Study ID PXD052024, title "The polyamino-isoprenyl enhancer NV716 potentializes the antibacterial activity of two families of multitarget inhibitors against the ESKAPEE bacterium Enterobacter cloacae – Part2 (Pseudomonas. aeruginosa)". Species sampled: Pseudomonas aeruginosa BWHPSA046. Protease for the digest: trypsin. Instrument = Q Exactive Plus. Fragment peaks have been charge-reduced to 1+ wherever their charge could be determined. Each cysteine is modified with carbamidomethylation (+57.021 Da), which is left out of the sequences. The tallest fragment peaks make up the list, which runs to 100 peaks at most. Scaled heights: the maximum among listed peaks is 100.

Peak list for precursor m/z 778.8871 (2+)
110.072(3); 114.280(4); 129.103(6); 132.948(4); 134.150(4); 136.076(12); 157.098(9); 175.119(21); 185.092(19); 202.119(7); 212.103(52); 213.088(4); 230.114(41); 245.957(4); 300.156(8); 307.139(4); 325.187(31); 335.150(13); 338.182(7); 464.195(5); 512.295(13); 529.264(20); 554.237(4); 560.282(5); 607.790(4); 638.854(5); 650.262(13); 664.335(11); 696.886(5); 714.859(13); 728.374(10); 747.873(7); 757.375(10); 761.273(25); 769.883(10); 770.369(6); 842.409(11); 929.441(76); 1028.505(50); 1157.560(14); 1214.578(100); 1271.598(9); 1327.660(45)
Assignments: none
ID: unidentified